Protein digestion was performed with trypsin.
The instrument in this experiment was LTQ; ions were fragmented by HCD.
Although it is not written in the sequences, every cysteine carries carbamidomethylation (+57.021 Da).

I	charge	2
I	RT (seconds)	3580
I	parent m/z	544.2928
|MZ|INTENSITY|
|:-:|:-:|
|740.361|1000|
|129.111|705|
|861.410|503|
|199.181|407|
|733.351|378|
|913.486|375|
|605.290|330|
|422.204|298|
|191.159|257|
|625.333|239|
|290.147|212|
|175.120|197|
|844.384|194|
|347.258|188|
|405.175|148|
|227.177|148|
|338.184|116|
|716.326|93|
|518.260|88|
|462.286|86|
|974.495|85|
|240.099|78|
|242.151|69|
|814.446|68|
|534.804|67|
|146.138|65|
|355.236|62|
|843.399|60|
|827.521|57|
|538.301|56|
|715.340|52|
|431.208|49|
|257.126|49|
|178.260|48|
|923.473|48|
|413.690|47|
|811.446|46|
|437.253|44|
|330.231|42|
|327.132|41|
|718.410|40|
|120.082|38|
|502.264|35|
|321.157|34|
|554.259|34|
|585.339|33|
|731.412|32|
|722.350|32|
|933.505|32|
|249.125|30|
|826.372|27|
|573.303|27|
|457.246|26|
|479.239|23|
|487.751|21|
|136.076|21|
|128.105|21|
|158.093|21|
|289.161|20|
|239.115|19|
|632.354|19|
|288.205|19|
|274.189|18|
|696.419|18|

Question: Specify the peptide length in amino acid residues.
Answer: Residue count: 9.

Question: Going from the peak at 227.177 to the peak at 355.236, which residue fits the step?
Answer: Between the peaks lies a gap of 128.059, matching glutamine (Q), for which the residue mass is 128.059.

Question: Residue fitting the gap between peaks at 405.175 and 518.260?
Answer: Taking the difference yields 113.085, in agreement with leucine or isoleucine (L/I), residue mass 113.084.

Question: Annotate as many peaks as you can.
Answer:
175.120  y1 +R
290.147  y2 +D
405.175  y3 +D
518.260  y4 +L
605.290  y5 +S
733.351  y6 +Q
861.410  y7 +Q
431.208  y7 2+
974.495  y8 +L
487.751  y8 2+
227.177  b2 +LL
355.236  b3 +Q
158.093  y1-NH3
715.340  y6-H2O
716.326  y6-NH3
843.399  y7-H2O
844.384  y7-NH3
422.204  y7-H2O 2+
479.239  y8-NH3 2+
199.181  a2
242.151  LQ internal
257.126  QQ internal
457.246  LQQS internal

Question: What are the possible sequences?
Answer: LLQQSLDDR (0.99)

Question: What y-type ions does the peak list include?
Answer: y1, y2, y3, y4, y5, y6, y7 and y8.

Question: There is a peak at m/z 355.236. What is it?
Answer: m/z: 355.236 | Ion: b3 | Description: the first 3 residues (LLQ), charge 1+

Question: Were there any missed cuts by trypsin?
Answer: Missed sites: 0.